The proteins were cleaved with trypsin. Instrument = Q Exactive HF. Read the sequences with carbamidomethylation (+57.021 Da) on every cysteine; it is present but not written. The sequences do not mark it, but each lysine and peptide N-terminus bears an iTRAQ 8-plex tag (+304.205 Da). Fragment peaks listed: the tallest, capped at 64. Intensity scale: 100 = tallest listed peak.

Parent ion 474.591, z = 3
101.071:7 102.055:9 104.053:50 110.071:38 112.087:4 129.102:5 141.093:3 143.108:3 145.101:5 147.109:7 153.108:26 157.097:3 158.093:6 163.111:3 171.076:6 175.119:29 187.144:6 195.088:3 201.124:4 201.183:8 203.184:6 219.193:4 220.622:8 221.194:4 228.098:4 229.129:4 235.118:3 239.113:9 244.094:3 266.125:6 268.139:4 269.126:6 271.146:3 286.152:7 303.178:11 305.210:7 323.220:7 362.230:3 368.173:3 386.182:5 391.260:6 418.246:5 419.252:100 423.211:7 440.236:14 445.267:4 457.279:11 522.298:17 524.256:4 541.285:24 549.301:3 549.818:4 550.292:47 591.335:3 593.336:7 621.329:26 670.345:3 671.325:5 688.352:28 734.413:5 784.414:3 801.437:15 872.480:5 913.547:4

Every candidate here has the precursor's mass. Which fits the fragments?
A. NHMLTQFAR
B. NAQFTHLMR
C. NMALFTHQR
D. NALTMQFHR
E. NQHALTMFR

C: NMALFTHQR. The matched b and y ions number 2 for A, 2 for B, 13 for C, 2 for D and 2 for E.

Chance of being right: 99%
Ion assignments: 101.07 is imm. Q, 104.05 is imm. M, 110.07 is imm. H, 112.09 is imm. R-NH3, 158.09 is y1-NH3, 175.12 is y1, 220.62 is y3++, 239.11 is internal TH, 266.13 is internal HQ, 271.15 is y4++, 286.15 is y2-NH3, 303.18 is y2, 305.21 is intact tag, 368.17 is internal FTH-H2O, 386.18 is internal FTH, 391.26 is a1, 419.25 is b1, 423.21 is y3-NH3, 440.24 is y3, 522.30 is a2, 524.26 is y4-NH3, 541.29 is y4, 550.29 is b2, 593.34 is a3, 621.33 is b3, 670.35 is y5-H2O, 671.33 is y5-NH3, 688.35 is y5, 734.41 is b4, 784.41 is y6-NH3, 801.44 is y6, 872.48 is y7